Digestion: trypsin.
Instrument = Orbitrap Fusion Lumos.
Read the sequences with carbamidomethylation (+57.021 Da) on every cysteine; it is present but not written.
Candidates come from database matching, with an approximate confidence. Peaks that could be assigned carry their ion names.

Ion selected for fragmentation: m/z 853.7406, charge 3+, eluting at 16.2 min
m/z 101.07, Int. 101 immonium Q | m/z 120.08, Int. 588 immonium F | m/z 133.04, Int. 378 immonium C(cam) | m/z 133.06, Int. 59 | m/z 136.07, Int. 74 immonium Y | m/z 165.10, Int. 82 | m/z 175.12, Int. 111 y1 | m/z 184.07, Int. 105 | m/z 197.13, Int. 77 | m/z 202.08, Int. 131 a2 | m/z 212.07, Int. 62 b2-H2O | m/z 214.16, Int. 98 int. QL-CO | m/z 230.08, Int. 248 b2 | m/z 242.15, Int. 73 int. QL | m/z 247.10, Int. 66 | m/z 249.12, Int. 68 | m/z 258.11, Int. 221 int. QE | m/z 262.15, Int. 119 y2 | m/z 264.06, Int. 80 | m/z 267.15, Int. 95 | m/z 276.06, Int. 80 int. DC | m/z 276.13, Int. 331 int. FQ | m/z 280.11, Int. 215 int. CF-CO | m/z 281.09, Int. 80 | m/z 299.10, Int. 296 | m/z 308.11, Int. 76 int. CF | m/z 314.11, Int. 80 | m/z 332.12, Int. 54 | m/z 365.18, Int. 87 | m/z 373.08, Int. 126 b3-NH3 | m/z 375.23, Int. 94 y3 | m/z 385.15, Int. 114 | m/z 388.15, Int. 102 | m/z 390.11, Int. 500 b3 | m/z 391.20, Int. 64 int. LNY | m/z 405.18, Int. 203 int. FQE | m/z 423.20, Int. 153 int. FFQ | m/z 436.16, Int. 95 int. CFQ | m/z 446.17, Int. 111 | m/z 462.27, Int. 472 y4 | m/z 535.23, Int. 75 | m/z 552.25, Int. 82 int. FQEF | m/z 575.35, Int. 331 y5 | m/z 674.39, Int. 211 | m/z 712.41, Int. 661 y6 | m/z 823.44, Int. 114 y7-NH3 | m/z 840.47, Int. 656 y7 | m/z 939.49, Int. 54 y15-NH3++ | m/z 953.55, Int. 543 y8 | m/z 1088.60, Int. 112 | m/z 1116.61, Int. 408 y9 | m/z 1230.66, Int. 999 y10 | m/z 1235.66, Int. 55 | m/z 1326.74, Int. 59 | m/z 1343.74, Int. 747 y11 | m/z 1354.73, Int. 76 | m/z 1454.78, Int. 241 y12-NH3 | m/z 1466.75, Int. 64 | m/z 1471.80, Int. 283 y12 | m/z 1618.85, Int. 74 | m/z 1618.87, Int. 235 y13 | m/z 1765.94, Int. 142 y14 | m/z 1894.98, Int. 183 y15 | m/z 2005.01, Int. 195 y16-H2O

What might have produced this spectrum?
NDCFQEFFQLNYLQHLSLSR
Chance of being right: 99%
Other possibilities: none in contention

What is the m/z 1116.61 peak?
The annotation at m/z 1116.61 is y9, which stands for the last 9 residues (YLQHLSLSR), charge 1+.